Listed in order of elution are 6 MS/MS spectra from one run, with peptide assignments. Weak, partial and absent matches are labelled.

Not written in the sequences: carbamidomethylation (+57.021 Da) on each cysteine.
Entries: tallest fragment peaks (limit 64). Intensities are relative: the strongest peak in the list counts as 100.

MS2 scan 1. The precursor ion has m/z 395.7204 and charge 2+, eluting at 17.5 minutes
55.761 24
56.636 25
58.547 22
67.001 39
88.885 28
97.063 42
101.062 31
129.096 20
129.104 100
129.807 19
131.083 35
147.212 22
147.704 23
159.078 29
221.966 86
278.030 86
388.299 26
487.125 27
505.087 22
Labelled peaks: none
Likeliest peptide: not identified

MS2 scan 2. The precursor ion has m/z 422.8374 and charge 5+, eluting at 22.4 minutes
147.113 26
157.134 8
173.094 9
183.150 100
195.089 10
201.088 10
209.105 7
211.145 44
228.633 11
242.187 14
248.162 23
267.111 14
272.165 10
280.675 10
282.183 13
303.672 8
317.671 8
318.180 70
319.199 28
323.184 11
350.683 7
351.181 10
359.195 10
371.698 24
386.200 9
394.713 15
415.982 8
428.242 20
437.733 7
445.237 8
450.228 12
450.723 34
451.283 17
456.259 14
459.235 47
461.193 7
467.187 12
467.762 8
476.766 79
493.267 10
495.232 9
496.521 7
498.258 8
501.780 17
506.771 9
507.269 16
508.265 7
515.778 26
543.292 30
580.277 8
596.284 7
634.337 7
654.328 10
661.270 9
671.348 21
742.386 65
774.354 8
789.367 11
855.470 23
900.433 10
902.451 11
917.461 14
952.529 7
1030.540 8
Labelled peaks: y1 at 147.113; internal AT at 173.094; internal PL-CO at 183.150; internal GH at 195.089; internal EA at 201.088; internal HA at 209.105; internal PL at 211.145; y4++ at 228.633; internal LK at 242.187; y2 at 248.162; internal HE at 267.111; internal PLA at 282.183; y9+++ at 318.180; y3 at 319.199; internal KGH at 323.184; b6-NH3++ at 350.683; b6++ at 359.195; y7++ at 371.698; b7-NH3++ at 386.200; b7++ at 394.713; y8++ at 428.242; b8-H2O++ at 450.228; b8-NH3++ at 450.723; b4 at 451.283; y4 at 456.259; b8++ at 459.235; internal GHHE at 461.193; internal HEAE at 467.187; y9-H2O++ at 467.762; y9++ at 476.766; b9-H2O++ at 506.771; b9-NH3++ at 507.269; b9++ at 515.778; y5 at 543.292; internal PLAQSH at 634.337; y6-NH3 at 654.328; y6 at 671.348; y7 at 742.386; y8 at 855.470; b8-NH3 at 900.433; b8 at 917.461; y9 at 952.529; b9 at 1030.540
Likeliest peptide: KKGHHEAELKPLAQSHATK (near certain)
Formula: C92H152N30O27 | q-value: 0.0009 | Source protein: Myoglobin (MB, P68082) | Protein positions: 79-97

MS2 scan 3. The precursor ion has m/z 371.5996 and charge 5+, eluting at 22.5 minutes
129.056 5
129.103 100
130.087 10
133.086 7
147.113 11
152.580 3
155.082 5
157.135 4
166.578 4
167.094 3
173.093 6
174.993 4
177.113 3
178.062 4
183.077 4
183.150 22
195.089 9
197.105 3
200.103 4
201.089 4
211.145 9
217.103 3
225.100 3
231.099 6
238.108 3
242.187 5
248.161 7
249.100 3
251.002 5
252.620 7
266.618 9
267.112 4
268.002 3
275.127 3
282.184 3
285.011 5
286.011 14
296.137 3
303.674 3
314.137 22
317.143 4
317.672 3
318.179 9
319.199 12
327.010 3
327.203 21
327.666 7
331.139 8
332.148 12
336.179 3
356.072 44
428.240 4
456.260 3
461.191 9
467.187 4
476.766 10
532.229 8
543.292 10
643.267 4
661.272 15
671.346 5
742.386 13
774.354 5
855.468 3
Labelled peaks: y1-H2O at 129.103; y1-NH3 at 130.087; y1 at 147.113; b3++ at 166.578; a2 at 167.094; b2 at 195.089; b4++ at 231.099; y2 at 248.161; b5++ at 266.618; internal PLA at 282.184; internal SHA at 296.137; b3-H2O at 314.137; y9+++ at 318.179; y3 at 319.199; y6-NH3++ at 327.666; b6++ at 331.139; b3 at 332.148; y6++ at 336.179; y8++ at 428.240; y4 at 456.260; b4 at 461.191; internal HEAE at 467.187; y9++ at 476.766; b5 at 532.229; y5 at 543.292; b6-H2O at 643.267; b6 at 661.272; y6 at 671.346; y7 at 742.386; b7 at 774.354; y8 at 855.468
Likeliest peptide: GHHEAELKPLAQSHATK (near certain)
Formula: C80H128N26O25 | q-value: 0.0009 | Source protein: Myoglobin (MB, P68082) | Protein positions: 81-97

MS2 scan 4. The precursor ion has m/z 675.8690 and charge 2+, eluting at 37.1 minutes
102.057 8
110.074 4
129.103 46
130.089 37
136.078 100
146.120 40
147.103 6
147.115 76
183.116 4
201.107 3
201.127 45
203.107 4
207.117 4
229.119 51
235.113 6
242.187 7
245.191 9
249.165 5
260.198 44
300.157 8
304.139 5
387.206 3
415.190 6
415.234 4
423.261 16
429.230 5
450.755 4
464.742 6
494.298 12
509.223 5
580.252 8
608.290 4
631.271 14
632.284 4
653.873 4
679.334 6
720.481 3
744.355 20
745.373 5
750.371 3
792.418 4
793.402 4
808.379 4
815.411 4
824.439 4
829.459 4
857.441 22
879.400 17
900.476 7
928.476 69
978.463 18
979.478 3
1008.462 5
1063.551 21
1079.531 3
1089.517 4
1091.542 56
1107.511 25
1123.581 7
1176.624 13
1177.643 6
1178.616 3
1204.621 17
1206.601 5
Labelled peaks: y1-H2O at 129.103; y1-NH3 at 130.089; Y immonium at 136.078; y1 at 147.115; internal DL at 229.119; y2-H2O at 242.187; y2 at 260.198; y3 at 423.261; b8++ at 464.742; y4 at 494.298; b5 at 631.271; b6 at 744.355; b7 at 857.441; a8 at 900.476; b8 at 928.476; a9 at 1063.551; b9 at 1091.542; a10 at 1176.624; b10 at 1204.621
Likeliest peptide: TEREDLIAYLK (near certain)
Formula: C60H99N15O20 | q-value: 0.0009 | Source protein: Cytochrome c (CYCS, P00004) | Protein positions: 90-100

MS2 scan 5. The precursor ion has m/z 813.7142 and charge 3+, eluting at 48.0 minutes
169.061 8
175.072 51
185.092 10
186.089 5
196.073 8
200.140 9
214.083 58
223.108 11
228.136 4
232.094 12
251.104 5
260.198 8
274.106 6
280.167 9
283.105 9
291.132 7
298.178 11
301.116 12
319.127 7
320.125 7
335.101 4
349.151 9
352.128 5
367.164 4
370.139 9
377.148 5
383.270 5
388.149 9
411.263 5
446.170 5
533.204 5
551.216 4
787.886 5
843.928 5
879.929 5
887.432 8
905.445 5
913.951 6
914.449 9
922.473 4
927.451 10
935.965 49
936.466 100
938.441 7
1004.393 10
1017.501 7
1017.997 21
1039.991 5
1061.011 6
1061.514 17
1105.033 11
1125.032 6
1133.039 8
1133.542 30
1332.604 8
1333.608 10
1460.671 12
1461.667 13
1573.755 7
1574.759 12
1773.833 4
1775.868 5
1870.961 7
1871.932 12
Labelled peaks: none
Likeliest peptide: unidentified

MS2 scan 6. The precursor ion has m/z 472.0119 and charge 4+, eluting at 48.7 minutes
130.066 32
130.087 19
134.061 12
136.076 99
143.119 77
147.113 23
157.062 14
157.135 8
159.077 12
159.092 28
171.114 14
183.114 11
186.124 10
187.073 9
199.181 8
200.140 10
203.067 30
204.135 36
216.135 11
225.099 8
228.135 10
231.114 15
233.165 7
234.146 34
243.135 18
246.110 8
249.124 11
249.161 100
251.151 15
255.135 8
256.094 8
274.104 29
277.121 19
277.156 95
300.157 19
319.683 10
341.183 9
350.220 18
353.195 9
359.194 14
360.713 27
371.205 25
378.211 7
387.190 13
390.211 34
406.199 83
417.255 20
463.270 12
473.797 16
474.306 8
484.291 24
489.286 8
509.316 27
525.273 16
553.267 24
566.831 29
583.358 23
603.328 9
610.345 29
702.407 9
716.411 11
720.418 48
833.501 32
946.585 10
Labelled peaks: y1-NH3 at 130.087; Y immonium at 136.076; y1 at 147.113; internal DA-CO at 159.077; internal DA at 187.073; internal SD at 203.067; y2-H2O at 216.135; internal HS at 225.099; y2 at 234.146; internal LE at 243.135; internal EF-CO at 249.124; a2 at 249.161; internal IH at 251.151; internal SDA-H2O at 256.094; internal SDA at 274.104; internal EF at 277.121; b2 at 277.156; internal DAI at 300.157; internal IHV at 350.220; y3-H2O at 353.195; y6++ at 360.713; y3 at 371.205; internal ISDA at 387.190; b3 at 406.199; y7++ at 417.255; y8++ at 473.797; y4 at 484.291; y9++ at 509.316; a4 at 525.273; b4 at 553.267; y10++ at 566.831; y5 at 583.358; y11++ at 610.345; y6-H2O at 702.407; y6 at 720.418; y7 at 833.501; y8 at 946.585
Likeliest peptide: YLEFISDAIIHVLHSK (near certain)
Formula: C89H137N21O24 | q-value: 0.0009 | Source protein: Myoglobin (MB, P68082) | Protein positions: 104-119

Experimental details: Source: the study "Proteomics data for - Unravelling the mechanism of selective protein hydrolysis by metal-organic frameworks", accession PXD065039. Sample organism: Bos taurus. Protein hydrolysates digested/cleaned with S-Trap micro columns (TCEP reduction, iodoacetamide alkylation); nanoLC on µPAC 200 cm column, Q Exactive DDA with HCD at collision energy 28 or 32; technical duplicate injections. Sample details: material: purified myoglobin; treatment: UiO-66 hydrolysis. The protease here was trypsin. Instrument used: Q Exactive HF.